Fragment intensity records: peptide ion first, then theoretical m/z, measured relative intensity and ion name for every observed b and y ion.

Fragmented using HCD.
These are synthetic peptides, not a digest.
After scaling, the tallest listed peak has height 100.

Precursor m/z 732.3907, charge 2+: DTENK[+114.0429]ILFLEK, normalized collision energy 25
  (147.113 36) y1
  (217.082 19) b2
  (276.155 50) y2
  (346.124 9) b3
  (389.239 65) y3
  (460.167 9) b4
  (502.811 4) y7²⁺
  (536.308 100) y4
  (538.275 2) b8²⁺
  (559.832 35) y8²⁺
  (594.817 2) b9²⁺
  (624.353 46) y9²⁺
  (649.392 83) y5
  (674.877 63) y10²⁺
  (702.305 32) b5
  (762.476 78) y6
  (815.389 25) b6
  (928.473 30) b7
  (1004.614 22) y7
  (1075.542 19) b8
  (1118.657 32) y8
  (1188.626 17) b9
  (1247.699 13) y9
  (1317.668 12) b10

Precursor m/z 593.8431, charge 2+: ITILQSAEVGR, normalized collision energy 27
  (175.119 2) y1
  (215.139 40) b2
  (232.140 11) y2
  (328.223 30) b3
  (331.209 9) y3
  (373.693 7) y7²⁺
  (430.235 9) y8²⁺
  (441.307 15) b4
  (460.251 12) y4
  (486.777 12) y9²⁺
  (531.289 20) y5
  (537.301 6) y10²⁺
  (569.366 5) b5
  (618.321 79) y6
  (656.398 2) b6
  (746.379 100) y7
  (859.463 79) y8
  (955.546 2) b9
  (972.547 42) y9
  (1073.595 11) y10

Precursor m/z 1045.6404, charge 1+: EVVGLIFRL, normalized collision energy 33
  (229.118 39) b2
  (328.187 21) b3
  (385.208 92) b4
  (435.271 37) y3
  (498.292 100) b5
  (548.355 23) y4
  (611.376 30) b6
  (914.546 92) b8
  (916.598 68) y8

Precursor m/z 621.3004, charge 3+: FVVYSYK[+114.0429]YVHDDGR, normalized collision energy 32
  (175.119 12) y1
  (232.140 60) y2
  (247.144 100) b2
  (300.130 4) y5²⁺
  (346.213 15) b3
  (347.167 27) y3
  (431.196 3) y7²⁺
  (462.194 33) y4
  (552.265 32) y8²⁺
  (599.253 83) y5
  (633.797 39) y9²⁺
  (677.313 86) y10²⁺
  (698.322 56) y6
  (758.844 77) y11²⁺
  (808.379 56) y12²⁺
  (857.913 4) y13²⁺
  (861.385 98) y7
  (1103.523 30) y8
  (1266.586 11) y9
  (1353.618 23) y10

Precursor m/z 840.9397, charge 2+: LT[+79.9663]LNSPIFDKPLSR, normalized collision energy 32
  (175.119 6) y1
  (262.151 3) y2
  (295.105 1) b2
  (375.235 2) y3
  (408.189 6) b3
  (431.743 1) y7²⁺
  (472.288 38) y4
  (488.285 1) y8²⁺
  (536.811 31) y9²⁺
  (580.327 19) y10²⁺
  (600.383 50) y5
  (637.349 13) y11²⁺
  (693.891 14) y12²⁺
  (715.410 18) y6
  (784.398 1) y13²⁺
  (862.478 30) y7
  (975.562 11) y8
  (1072.615 100) y9
  (1159.647 32) y10
  (1273.690 26) y11
  (1386.774 4) y12

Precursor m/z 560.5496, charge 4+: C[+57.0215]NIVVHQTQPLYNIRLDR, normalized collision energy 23
  (175.119 3) y1
  (275.081 22) b2
  (362.184 1) b6²⁺
  (387.224 10) y9³⁺
  (388.165 17) b3
  (426.213 8) b7²⁺
  (475.264 3) y7²⁺
  (476.737 7) b8²⁺
  (487.233 6) b4
  (506.279 4) y12³⁺
  (540.766 12) b9²⁺
  (551.966 19) y13³⁺
  (580.333 100) y9²⁺
  (584.988 38) y14³⁺
  (586.302 1) b5
  (618.011 69) y15³⁺
  (644.362 14) y10²⁺
  (655.706 72) y16³⁺
  (693.720 15) y17³⁺
  (694.886 26) y11²⁺
  (723.361 6) b6
  (758.915 8) y12²⁺
  (827.445 3) y13²⁺

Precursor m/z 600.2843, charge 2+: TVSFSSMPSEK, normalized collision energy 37
  (147.113 5) y1
  (201.123 31) b2
  (276.155 9) y2
  (288.155 5) b3
  (363.187 10) y3
  (460.240 100) y4
  (591.281 10) y5
  (678.313 10) y6
  (765.345 22) y7
  (912.413 6) y8
  (999.445 23) y9

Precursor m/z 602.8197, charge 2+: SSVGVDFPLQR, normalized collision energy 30
  (175.071 12) b2
  (175.119 5) y1
  (274.140 4) b3
  (303.178 3) y2
  (331.161 21) b4
  (416.262 2) y3
  (430.230 4) b5
  (437.743 1) y7²⁺
  (513.314 40) y4
  (515.788 5) y9²⁺
  (545.257 2) b6
  (660.383 53) y5
  (775.410 90) y6
  (874.478 20) y7
  (931.500 100) y8
  (1030.568 9) y9

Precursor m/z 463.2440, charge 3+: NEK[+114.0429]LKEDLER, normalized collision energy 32
  (175.119 43) y1
  (209.126 4) y3²⁺
  (244.093 13) b2
  (266.640 1) y4²⁺
  (304.162 32) y2
  (395.209 47) y6²⁺
  (417.246 73) y3
  (451.751 54) y7²⁺
  (486.231 9) b3
  (532.273 72) y4
  (572.820 99) y8²⁺
  (599.315 6) b4
  (637.341 52) y9²⁺
  (661.315 100) y5
  (789.410 43) y6
  (902.494 23) y7